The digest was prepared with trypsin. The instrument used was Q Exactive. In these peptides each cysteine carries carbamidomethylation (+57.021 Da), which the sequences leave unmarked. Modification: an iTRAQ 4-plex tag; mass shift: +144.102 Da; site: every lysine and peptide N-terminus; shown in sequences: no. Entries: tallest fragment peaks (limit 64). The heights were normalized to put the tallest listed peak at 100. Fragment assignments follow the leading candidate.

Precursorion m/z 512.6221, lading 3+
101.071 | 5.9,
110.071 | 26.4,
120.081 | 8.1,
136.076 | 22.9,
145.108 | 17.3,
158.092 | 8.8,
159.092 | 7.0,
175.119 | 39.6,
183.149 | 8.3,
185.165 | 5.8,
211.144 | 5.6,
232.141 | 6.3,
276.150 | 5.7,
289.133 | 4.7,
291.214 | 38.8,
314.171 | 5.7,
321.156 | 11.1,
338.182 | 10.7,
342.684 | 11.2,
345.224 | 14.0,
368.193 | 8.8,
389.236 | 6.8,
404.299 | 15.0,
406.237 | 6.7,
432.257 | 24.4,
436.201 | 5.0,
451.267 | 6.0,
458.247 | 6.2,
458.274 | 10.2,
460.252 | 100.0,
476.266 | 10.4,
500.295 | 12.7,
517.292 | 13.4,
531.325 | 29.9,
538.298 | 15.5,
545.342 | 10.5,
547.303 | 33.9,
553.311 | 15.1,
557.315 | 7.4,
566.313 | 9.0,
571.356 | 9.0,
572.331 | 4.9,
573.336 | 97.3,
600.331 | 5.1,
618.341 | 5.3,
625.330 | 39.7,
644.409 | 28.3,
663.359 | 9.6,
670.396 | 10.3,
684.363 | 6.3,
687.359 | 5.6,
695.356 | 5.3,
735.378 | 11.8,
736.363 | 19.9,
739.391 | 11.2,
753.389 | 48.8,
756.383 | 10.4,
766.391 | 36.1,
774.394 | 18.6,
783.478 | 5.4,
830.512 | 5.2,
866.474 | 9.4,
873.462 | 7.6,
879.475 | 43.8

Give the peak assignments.
* 175.119 = y1 +R
* 338.182 = y2 +Y
* 451.267 = y3 +L
* 538.298 = y4 +S
* 625.330 = y5 +S
* 753.389 = y6 +Q
* 866.474 = y7 +I
* 232.141 = b1 +S
* 345.224 = b2 +I
* 460.252 = b3 +D
* 573.336 = b4 +L
* 783.478 = b6 +PI
* 158.092 = y1-NH3
* 321.156 = y2-NH3
* 735.378 = y6-H2O
* 736.363 = y6-NH3
* 368.193 = y6-H2O^2
* 432.257 = a3
* 545.342 = a4
* 183.149 = LP-CO internal
* 211.144 = LP internal
* 101.071 = immonium Q
* 136.076 = immonium Y
* 145.108 = tag ion

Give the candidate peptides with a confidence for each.
1. SIDLPIQSSLYR: secure, 99%